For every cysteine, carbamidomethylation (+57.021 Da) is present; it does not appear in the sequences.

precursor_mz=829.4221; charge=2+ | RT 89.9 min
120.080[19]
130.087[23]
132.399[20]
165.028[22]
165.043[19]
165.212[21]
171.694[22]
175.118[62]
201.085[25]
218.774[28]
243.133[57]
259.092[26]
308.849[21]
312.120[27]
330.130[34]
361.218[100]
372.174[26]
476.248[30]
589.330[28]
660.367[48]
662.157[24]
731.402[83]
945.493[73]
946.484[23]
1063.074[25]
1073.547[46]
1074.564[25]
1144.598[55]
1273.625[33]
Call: AAIEEAQDVAALDSVR
Confidence: 99%
PTMs: none; Monoisotopic mass: 1656.8319 Da; Cleavages seen: 10 of 15; Residues the ladder does not order: A1-E4, D8-V9, S14-V15
Peaks accounted for:
m/z 175.118: y1
m/z 201.085: internal EA
m/z 243.133: internal IE
m/z 259.092: internal EE
m/z 312.120: internal EEA-H2O
m/z 330.130: internal EEA
m/z 361.218: y3
m/z 372.174: internal IEE
m/z 476.248: y4
m/z 589.330: y5
m/z 660.367: y6
m/z 731.402: y7
m/z 945.493: y9
m/z 1073.547: y10
m/z 1144.598: y11
m/z 1273.625: y12

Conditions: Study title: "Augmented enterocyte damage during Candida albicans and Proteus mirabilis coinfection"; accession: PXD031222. The study covers Candida albicans and Proteus mirabilis HI4320. The study asks why coinfection of enterocytes with Candida albicans and Proteus mirabilis causes more host cell damage than either microbe alone. For proteomics, P. mirabilis was grown in plain cell culture medium (KBM) or in Candida-conditioned KBM (CCM) for 5 h. Bacterial pellets (proteome) and supernatants (secretome) were analysed to compare hemolysin HpmA abundance. The sample: strain: HI4320; medium: KBM cell culture medium; treatment: none (unconditioned medium); time: 5 h. Digestion of the proteins employed trypsin. Spectrometer: Q Exactive HF.